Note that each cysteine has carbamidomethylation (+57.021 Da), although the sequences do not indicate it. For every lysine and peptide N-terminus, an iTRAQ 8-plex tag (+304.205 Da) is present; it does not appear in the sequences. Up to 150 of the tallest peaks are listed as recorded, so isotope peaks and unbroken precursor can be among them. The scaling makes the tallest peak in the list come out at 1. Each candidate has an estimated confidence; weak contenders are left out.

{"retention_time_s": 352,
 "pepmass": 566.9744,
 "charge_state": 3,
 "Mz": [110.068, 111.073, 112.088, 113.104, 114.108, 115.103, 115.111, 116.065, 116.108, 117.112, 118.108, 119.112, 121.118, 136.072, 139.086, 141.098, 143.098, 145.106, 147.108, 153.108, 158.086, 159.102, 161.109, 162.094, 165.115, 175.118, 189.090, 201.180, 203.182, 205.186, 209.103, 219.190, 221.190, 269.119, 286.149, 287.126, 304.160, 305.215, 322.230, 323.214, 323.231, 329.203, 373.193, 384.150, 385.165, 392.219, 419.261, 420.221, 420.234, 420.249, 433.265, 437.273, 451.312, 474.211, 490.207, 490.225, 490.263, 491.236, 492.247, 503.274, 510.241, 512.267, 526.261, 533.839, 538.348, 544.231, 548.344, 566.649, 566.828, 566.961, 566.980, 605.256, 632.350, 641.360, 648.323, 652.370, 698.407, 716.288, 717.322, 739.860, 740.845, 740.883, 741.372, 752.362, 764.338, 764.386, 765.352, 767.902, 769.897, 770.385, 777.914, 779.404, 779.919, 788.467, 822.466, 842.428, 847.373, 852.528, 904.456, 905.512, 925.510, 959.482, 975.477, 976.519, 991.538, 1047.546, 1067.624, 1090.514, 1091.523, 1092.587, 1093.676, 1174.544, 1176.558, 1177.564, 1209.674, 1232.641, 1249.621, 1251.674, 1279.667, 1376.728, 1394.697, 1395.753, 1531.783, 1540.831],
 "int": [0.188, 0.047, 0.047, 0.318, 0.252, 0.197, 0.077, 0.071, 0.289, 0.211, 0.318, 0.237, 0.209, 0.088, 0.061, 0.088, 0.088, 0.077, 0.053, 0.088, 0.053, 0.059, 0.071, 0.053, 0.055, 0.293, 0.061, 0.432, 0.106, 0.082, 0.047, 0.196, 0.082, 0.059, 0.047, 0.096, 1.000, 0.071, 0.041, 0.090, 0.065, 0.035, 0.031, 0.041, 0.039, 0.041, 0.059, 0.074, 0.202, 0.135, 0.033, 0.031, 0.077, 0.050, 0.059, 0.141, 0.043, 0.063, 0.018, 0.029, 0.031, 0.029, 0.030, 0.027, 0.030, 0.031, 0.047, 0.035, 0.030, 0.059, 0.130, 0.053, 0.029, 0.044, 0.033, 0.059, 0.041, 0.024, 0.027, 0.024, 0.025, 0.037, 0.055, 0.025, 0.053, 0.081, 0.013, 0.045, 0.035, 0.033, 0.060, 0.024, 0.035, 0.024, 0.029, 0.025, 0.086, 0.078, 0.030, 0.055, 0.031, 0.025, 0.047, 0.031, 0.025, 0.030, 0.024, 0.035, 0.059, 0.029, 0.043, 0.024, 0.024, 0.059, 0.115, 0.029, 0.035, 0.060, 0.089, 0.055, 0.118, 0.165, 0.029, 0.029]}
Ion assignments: [(113.104, "reporter"), (114.108, "reporter"), (115.103, "reporter"), (115.111, "reporter"), (116.108, "reporter"), (117.112, "reporter"), (118.108, "reporter"), (119.112, "reporter"), (121.118, "reporter"), (175.118, "y1"), (286.149, "y2-H2O"), (304.160, "y2"), (420.234, "b1"), (490.225, "y4"), (605.256, "y5"), (632.350, "b6-NH3²⁺"), (716.288, "y6-H2O"), (847.373, "y7"), (852.528, "b2"), (1209.674, "b5"), (1279.667, "y8"), (1395.753, "b7")]
Shortlist: {"DKLEDADER": "firm, 99%"}
Modified residues: only the fixed ones; Monoisotopic mass: 1697.9046 Da; Precursor error: -1.9 ppm; Observed mass: 1697.901 Da; Residues whose order the peaks leave open: L3-E4, A6-D7

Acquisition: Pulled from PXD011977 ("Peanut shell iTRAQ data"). Species sampled: Arachis hypogaea. The sample: run type: fraction series; material: shell; extract: high-pH reversed-phase peptide fraction; itraq channels: mixed treatment conditions. The digestion used trypsin. Recorded on TripleTOF 5600.